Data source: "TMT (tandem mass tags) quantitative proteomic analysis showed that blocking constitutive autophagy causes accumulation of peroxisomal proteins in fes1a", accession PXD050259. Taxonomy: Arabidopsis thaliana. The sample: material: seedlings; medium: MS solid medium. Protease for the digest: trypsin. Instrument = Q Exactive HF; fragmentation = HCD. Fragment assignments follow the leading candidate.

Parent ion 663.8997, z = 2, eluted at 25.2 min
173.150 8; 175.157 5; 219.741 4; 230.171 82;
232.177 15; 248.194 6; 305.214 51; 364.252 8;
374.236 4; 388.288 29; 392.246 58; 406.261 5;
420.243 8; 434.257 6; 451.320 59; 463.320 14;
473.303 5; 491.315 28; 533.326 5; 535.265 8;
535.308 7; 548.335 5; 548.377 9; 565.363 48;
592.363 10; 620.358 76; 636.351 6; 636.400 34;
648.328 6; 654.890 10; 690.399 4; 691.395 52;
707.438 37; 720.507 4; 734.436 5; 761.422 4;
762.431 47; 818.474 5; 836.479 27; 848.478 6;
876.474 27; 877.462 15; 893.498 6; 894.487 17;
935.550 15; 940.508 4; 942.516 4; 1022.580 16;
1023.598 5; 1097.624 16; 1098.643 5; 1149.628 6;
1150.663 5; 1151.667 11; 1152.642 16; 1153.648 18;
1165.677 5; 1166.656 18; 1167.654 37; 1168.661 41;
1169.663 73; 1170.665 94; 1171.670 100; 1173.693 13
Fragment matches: b3 (620.358); y1 (451.320); b1 (392.246); b4 (691.395); tag ion (305.214); y2 (565.363); b5 (762.431); y4 (707.438); y3 (636.400); b2 (491.315); b6 (876.474); y5 (836.479); y6 (935.550); a2 (463.320); parent-H2O^2 (654.890); a3 (592.363); a1 (364.252); a6 (848.478); b2-H2O (473.303); a5 (734.436); y5-H2O (818.474); y2-NH3 (548.335)
Putative IDs: {"[+304.2071]-SVEAANK[+304.2071]": "confident"}
Chemical formula: C45[13C]14H101N11[15N]4O18; Theoretical neutral mass: 1325.7800 Da; Precursor error: +3.6 ppm; Explained intensity: 45%; Bond coverage: 6 of 6; Order not shown by the fragments: none